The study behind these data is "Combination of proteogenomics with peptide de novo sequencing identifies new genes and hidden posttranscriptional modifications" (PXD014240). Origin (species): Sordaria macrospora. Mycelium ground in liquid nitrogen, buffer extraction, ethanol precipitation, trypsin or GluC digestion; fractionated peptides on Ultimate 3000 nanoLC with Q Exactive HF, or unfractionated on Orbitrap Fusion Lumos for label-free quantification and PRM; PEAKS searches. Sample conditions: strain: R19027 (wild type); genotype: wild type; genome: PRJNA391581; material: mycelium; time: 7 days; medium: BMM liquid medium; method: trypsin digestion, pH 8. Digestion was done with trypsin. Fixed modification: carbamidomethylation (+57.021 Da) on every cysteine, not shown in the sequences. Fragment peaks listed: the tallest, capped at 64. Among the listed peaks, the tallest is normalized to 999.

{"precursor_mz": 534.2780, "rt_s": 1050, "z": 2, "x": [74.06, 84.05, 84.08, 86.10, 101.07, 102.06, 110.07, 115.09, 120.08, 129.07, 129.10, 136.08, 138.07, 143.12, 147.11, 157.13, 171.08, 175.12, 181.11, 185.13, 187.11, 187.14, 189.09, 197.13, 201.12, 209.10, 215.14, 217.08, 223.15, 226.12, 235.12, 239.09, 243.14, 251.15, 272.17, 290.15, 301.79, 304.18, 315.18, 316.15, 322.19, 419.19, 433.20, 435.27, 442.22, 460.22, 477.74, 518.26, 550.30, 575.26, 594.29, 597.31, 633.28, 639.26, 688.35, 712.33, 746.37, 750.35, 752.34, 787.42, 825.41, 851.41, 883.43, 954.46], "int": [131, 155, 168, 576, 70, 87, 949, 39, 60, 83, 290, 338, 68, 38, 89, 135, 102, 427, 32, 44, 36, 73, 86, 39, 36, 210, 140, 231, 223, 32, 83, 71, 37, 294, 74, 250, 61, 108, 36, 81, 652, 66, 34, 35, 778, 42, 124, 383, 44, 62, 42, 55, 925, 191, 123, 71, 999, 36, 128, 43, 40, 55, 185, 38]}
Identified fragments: y1 +R 175.12; y2 +D 290.15; y3 +E 419.19; y4 +V 518.26; y5 +D 633.28; y6 +L 746.37; y7 +H 883.43; y7^2+ 442.22; y8 +A 954.46; y8^2+ 477.74; b2 +LA 185.13; b3 +H 322.19; b4 +L 435.27; b5 +D 550.30; b3-18 304.18; a2 157.13; internal AH-28 181.11; internal AH 209.10; internal HL-28 223.15; internal HL 251.15; immonium E-18 84.05; immonium L/I 86.10; immonium E 102.06; immonium H 110.07
ID: LAHLDVEDR, very strong
Modified residues: none
Mass error: +0.7 ppm
Share of listed intensity explained: 69%
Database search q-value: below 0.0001
Protein: Phenylalanine ammonia-lyase (SMACR_05651, A0A8S8ZFE3)
Protein positions: 591-599
Taxon: Sordaria macrospora